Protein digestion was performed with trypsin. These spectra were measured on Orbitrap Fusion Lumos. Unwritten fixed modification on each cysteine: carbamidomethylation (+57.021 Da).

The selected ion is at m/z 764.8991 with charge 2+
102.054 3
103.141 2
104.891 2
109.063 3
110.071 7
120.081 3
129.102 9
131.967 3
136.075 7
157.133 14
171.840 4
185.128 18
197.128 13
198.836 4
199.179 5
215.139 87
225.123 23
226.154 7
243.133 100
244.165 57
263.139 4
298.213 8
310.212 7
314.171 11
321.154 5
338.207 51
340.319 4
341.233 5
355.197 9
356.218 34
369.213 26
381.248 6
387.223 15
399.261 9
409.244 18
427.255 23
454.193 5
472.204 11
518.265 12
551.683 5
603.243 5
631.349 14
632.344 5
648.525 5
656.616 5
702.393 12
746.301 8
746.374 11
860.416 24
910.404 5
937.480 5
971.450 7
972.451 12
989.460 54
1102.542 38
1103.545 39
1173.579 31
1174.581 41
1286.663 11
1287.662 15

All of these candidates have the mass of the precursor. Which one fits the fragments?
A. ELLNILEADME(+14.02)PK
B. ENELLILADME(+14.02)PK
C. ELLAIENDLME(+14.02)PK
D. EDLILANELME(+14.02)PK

C, peptide ELLAIENDLME(+14.02)PK. Ion matches (b and y): 7 for A, 3 for B, 13 for C and 4 for D.

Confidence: 90%
Peak assignments:
- a(1), 102.05
- y(1)-H2O, 129.10
- LA-CO internal, 157.13
- LA internal, 185.13
- a(2), 215.14
- b(2)-H2O, 225.12
- y(2)-H2O, 226.15
- b(2), 243.13
- y(2), 244.17
- LLA internal, 298.21
- AIE internal, 314.17
- b(3)-H2O, 338.21
- b(3), 356.22
- y(3)-H2O, 369.21
- y(3), 387.22
- a(4), 399.26
- b(4)-H2O, 409.24
- b(4), 427.26
- IEND internal, 472.20
- y(4), 518.27
- y(5), 631.35
- y(6), 746.37
- y(7), 860.42
- y(8)-H2O, 971.45
- y(8), 989.46
- y(9), 1102.54
- y(9) isotope, 1103.55
- y(10), 1173.58
- y(10) isotope, 1174.58
- y(11), 1286.66
- y(11) isotope, 1287.66